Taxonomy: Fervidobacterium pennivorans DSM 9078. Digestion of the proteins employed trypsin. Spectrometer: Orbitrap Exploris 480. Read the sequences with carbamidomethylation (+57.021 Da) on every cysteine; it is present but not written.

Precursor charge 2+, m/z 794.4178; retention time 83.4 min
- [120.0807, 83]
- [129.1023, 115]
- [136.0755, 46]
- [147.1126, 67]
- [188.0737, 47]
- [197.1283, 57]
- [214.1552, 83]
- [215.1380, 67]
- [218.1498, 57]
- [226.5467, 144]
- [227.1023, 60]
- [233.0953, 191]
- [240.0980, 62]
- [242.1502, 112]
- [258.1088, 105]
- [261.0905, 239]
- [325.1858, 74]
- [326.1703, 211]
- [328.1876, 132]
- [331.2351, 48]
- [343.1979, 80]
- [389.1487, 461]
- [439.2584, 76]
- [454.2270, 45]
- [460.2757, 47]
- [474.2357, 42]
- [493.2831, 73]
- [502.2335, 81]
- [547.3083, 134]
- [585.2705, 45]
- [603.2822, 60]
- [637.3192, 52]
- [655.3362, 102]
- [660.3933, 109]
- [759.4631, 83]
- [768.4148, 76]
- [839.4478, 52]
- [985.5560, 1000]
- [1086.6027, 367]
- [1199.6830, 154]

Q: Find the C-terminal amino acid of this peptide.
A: K = lysine.

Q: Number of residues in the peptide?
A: 14 residues long.

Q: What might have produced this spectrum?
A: MEQLTPEVISELAK (secure, 99%)

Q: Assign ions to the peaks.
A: {"y1-H2O": 129.1023, "y1": 147.1126, "LT-H2O internal": 197.1283, "QL-CO internal": 214.1552, "LT internal": 215.1380, "y2": 218.1498, "PE internal": 227.1023, "a2": 233.0953, "EQ-H2O internal": 240.0980, "QL internal": 242.1502, "EQ internal": 258.1088, "b2": 261.0905, "QLT-H2O internal": 325.1858, "PEV internal": 326.1703, "y3": 331.2351, "QLT internal": 343.1979, "b3": 389.1487, "PEVI internal": 439.2584, "y4": 460.2757, "a4": 474.2357, "y9^2+": 493.2831, "b4": 502.2335, "y5": 547.3083, "b5-H2O": 585.2705, "b5": 603.2822, "y6": 660.3933, "y7": 759.4631, "y9": 985.5560, "y10": 1086.6027, "y11": 1199.6830}

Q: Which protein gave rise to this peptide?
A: ATP synthase subunit c (atpE, H9UB90), residues 1 to 14.

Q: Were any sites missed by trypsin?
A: No, none.